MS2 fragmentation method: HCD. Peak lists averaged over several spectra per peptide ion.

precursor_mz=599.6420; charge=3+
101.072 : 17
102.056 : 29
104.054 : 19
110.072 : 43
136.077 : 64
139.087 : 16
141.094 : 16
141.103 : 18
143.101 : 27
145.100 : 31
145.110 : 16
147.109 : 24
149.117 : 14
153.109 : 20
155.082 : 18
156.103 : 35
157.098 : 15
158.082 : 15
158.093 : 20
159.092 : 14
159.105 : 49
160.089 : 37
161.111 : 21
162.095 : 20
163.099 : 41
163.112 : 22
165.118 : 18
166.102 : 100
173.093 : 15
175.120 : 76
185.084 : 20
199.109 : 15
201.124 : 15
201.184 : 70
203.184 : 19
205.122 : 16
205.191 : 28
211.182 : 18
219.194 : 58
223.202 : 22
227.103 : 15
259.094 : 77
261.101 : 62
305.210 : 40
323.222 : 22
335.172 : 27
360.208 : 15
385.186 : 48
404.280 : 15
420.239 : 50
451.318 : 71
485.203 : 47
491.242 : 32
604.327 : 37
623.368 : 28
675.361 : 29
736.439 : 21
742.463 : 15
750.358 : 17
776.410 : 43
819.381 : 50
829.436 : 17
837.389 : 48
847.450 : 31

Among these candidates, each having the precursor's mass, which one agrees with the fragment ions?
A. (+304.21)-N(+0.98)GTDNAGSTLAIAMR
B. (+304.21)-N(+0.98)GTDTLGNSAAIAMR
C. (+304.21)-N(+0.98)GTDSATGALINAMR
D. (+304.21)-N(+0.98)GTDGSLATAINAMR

Selected: D, (+304.21)-N(+0.98)GTDGSLATAINAMR.

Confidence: firm
Peaks accounted for:
m/z 175.120: y1+
m/z 420.239: b1+
m/z 819.381: b6-H2O+
m/z 837.389: b6+
m/z 776.410: y7+
m/z 305.210: cleaved tag
m/z 604.327: y5+
m/z 491.242: y4+
m/z 847.450: y8+
m/z 675.361: y6+
m/z 158.093: y1-NH3+
m/z 104.054: M immonium
m/z 750.358: b5+
m/z 829.436: y8-H2O+